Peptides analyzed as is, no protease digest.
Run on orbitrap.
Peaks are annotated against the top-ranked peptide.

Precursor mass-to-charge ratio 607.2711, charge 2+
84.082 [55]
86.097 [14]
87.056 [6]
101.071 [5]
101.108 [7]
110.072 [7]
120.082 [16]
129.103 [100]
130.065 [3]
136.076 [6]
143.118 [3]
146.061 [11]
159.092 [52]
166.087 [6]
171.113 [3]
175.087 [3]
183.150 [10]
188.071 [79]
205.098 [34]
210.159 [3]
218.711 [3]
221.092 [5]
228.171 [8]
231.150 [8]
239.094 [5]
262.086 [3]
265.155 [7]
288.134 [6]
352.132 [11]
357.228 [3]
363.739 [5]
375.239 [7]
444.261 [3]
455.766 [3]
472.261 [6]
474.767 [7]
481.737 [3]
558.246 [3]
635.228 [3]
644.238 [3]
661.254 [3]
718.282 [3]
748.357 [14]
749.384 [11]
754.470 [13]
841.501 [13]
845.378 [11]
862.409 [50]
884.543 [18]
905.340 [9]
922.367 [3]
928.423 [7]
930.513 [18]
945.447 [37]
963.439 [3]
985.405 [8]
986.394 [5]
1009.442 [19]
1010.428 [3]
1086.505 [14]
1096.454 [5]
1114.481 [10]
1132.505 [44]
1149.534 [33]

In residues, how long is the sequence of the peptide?
Peptide length = 10 residues.

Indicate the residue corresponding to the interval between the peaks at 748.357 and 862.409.
Peak-to-peak difference 114.052; matches asparagine (N), residue mass 114.043.

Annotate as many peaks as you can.
- 205.098: y1
- 352.132: y2
- 228.171: b2
- 375.239: b3
- 748.357: b7
- 862.409: b8
- 1009.442: b9
- 288.134: y2-CH4SO
- 661.254: y6-CH4SO
- 922.367: y8-CH4SO
- 210.159: b2-H2O
- 357.228: b3-H2O
- 472.261: b4-NH3
- 845.378: b8-NH3
- 945.447: b9-CH4SO
- 101.108: a1
- 84.082: K-NH3 immonium
- 87.056: N immonium
- 120.082: F immonium
- 159.092: W immonium

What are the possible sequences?
KVFNGSDNM[+15.9949]W 99%